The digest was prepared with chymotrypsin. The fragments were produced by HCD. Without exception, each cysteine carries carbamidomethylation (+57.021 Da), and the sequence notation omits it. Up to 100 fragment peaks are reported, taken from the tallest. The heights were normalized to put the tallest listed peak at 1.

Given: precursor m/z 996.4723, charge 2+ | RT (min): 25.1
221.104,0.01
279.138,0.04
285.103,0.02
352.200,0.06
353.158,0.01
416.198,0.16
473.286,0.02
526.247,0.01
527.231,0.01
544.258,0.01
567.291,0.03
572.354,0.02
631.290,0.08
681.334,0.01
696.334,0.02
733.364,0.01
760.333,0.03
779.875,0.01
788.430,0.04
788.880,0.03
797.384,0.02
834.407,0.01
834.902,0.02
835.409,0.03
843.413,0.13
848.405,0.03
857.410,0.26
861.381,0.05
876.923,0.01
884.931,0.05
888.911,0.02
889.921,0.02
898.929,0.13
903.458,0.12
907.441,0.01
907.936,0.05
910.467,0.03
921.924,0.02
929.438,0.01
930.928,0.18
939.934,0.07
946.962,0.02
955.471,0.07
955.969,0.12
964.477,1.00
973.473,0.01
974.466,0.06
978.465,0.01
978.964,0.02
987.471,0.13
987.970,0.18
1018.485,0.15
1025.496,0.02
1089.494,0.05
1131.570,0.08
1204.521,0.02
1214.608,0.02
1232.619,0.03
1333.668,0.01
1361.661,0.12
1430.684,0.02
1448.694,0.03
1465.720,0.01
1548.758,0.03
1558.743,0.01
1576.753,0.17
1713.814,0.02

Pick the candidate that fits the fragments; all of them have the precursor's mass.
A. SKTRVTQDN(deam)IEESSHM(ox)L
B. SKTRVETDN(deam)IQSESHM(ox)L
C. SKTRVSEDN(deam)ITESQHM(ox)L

C, that is, SKTRVSEDN(deam)ITESQHM(ox)L. Ion types: b and y; matched: 11 for A, 11 for B and 25 for C.

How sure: 99%
Ion assignments:
y2 279.138
HM(ox) internal 285.103
y3-64 352.200
SQH internal 353.158
y3 416.198
b4 473.286
y4-18 526.247
y4-17 527.231
y4 544.258
y5-64 567.291
b5 572.354
y5 631.290
b12^2+ 681.334
y6-64 696.334
y6 760.333
b14-18^2+ 779.875
b7 788.430
b14^2+ 788.880
y7-64 797.384
b15-18^2+ 848.405
b15^2+ 857.410
y7 861.381
y15^2+ 888.911
b8 903.458
y8-64 910.467
b16-18^2+ 921.924
b16^2+ 930.928
precursor-64^2+ 964.477
y8 974.466
precursor-18^2+ 987.471
precursor-17^2+ 987.970
b9 1018.485
y9-64 1025.496
y9 1089.494
b10 1131.570
y10 1204.521
b11-18 1214.608
b11 1232.619
a12 1333.668
b12 1361.661
b13-18 1430.684
b13 1448.694
a14 1548.758
b14-18 1558.743
b14 1576.753
b15 1713.814